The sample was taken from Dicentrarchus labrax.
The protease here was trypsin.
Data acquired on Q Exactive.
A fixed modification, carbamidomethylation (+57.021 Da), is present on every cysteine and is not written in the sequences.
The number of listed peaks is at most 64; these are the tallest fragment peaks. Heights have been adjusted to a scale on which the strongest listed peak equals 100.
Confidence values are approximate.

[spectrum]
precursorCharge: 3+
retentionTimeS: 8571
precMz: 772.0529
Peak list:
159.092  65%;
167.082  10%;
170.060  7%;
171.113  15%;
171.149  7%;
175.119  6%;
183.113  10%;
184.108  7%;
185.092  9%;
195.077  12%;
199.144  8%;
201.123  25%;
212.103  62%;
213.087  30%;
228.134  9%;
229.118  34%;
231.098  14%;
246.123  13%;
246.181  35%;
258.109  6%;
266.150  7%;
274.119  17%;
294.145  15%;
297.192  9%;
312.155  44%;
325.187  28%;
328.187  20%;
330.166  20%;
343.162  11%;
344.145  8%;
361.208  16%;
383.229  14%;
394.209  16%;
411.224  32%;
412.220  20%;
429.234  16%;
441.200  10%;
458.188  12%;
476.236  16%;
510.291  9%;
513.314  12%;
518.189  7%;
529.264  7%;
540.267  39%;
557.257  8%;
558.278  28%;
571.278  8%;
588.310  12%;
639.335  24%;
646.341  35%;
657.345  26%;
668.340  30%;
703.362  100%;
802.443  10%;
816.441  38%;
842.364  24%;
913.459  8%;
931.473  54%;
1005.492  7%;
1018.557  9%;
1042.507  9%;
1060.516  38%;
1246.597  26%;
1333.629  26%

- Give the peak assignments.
  246.18 y2 +VK, 361.21 y3 +D, 476.24 y4 +D, 646.34 y6 +GL, 703.36 y7 +G, 816.44 y8 +I, 931.47 y9 +D, 1060.52 y10 +E, 1246.60 y11 +W, 1333.63 y12 +S, 231.10 b2 +ET, 330.17 b3 +V, 429.23 b4 +V, 558.28 b5 +E, 657.35 b6 +V, 913.46 y9-H2O, 1042.51 y10-H2O, 213.09 b2-H2O, 312.16 b3-H2O, 411.22 b4-H2O, 540.27 b5-H2O, 639.34 b6-H2O, 171.11 int(IG), 171.15 int(VV-CO), 183.11 int(TV-H2O), 184.11 int(PN-CO), 199.14 int(VV), 201.12 int(TV), 212.10 int(PN), 228.13 int(NI), 229.12 int(VE), 246.12 int(SW-CO), 274.12 int(SW), 325.19 int(PNI), 328.19 int(VVE), 343.16 int(DIGG), 344.15 int(LDD), 412.22 int(PNIS), 518.19 int(SWED), 159.09 imm. W

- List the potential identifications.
  ETVVEVPNISWEDIGGLDDVK - very strong

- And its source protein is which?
  Transitional endoplasmic reticulum ATPase (vcp, A0A8C4HW56), residues 479 to 499.